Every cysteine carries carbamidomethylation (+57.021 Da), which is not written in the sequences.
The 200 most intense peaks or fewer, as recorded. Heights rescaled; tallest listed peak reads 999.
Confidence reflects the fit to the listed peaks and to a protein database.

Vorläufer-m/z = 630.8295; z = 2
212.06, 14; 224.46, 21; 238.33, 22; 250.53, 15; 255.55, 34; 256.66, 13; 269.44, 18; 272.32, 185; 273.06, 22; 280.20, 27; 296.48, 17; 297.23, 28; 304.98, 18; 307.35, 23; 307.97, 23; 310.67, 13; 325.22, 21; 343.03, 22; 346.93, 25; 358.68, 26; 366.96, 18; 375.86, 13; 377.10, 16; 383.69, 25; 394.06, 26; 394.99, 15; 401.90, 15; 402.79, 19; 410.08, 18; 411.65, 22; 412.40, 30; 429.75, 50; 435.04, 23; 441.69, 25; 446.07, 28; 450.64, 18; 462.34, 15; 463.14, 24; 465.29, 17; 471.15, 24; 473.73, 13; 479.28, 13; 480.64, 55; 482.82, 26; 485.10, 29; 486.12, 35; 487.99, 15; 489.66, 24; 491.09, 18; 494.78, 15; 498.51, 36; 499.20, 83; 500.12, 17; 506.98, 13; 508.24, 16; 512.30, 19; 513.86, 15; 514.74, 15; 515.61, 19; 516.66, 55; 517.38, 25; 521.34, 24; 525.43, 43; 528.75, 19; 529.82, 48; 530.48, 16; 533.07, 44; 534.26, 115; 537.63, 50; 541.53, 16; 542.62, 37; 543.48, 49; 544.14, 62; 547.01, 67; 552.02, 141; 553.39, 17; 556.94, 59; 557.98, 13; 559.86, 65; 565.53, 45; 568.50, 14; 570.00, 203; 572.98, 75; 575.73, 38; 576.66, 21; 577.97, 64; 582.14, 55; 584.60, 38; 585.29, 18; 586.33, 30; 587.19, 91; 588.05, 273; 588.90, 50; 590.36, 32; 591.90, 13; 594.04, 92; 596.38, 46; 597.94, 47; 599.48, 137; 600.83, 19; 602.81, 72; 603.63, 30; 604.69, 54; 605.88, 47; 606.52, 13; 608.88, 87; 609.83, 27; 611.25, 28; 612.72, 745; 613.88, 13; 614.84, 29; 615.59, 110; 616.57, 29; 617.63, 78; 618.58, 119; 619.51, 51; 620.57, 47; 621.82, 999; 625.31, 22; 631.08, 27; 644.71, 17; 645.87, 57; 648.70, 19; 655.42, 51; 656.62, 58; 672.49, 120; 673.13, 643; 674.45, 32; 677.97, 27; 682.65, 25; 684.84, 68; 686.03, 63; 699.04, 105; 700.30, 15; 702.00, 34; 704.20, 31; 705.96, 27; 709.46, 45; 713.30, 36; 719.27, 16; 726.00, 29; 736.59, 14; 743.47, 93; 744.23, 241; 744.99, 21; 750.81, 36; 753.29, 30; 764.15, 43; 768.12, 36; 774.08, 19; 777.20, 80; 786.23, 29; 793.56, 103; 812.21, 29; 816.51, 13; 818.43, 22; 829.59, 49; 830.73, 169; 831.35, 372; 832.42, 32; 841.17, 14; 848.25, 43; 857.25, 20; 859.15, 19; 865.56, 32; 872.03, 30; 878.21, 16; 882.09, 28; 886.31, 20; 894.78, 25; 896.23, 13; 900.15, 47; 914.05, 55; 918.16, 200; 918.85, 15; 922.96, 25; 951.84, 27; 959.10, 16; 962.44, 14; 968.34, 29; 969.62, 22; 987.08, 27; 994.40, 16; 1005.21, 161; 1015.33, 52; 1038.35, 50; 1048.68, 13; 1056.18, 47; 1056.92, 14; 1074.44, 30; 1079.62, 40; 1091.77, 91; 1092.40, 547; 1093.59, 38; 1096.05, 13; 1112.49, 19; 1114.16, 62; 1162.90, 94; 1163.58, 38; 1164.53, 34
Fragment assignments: 673.13 (y6) | 744.23 (y7 +A) | 831.35 (y8 +S) | 918.16 (y9 +S) | 1005.21 (y10 +S) | 1092.40 (y11 +S) | 343.03 (b4) | 588.05 (b7 +SSA) | 786.23 (b9 +PT) | 1015.33 (b11 +QT) | 570.00 (b7-H2O) | 768.12 (b9-H2O) | 621.82 (parent-H2O²⁺) | 588.90 (b7 iso1) | 832.42 (y8 iso1) | 1093.59 (y11 iso1)
Putative IDs:
  PASSSSAPTQTVK - confident, 99%
Modified residues: none
Elemental formula: C52H89N15O21
Cleavages seen: 8 of 12
Organism: Trichococcus patagoniensis
Observed mass: 1259.644 Da
Residues whose order the peaks leave open: P1-A2, P8-T9, Q10-T11, V12-K13

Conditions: This one is from Trichococcus patagoniensis. Sample details: strain: DSM 18806T; material: cells; treatment: growth at 0 °C; extract: French press lysate, in-gel tryptic digest; fraction: gel slice d. Protease: trypsin. Precursors were fragmented using CID; instrument: LTQ Orbitrap. Fragment tolerance: 0.5 m/z.